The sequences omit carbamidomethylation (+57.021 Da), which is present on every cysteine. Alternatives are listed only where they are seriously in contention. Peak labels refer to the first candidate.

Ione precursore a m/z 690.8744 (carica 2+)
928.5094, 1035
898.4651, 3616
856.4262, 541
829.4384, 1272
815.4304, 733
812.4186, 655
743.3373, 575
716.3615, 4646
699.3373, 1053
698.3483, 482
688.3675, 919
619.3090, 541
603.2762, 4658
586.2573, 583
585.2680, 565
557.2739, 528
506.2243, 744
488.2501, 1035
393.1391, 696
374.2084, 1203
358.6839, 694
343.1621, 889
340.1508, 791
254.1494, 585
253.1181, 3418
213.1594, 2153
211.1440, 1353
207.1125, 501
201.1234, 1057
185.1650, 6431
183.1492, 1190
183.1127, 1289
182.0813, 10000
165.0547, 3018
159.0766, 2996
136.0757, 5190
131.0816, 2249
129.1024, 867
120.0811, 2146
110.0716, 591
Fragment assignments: 131.0816 is int. SA-CO, 136.0757 is imm Y, 159.0766 is int. SA, 182.0813 is y1, 183.1127 is int. IS-H2O, 183.1492 is int. IP-CO, 185.1650 is a2, 201.1234 is int. IS, 211.1440 is int. IP, 213.1594 is b2, 253.1181 is y2, 340.1508 is y3, 343.1621 is int. NDL, 374.2084 is int. PIY, 393.1391 is int. YND, 488.2501 is int. PIYN, 506.2243 is int. IYND, 603.2762 is int. PIYND, 716.3615 is int. PIYNDL, 815.4304 is b7, 928.5094 is b8
Top candidate: VIPIYNDLISAY [0.99]
Mass error: +0.4 ppm
Share of listed intensity explained: 73%
Protein: Alpha-N-acetylglucosaminidase (NEMVEDRAFT_v1g89359, A7RQ06)
Measured neutral mass: 1379.734 Da
Order not shown by the fragments: V1-I2, P3-D7

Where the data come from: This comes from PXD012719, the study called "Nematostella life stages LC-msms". Species sampled: Nematostella vectensis. Digestion protease: trypsin. Tandem mass spectra were obtained on Q Exactive. Multiply charged fragments may be listed at their singly charged m/z, since the data were charge-deconvoluted.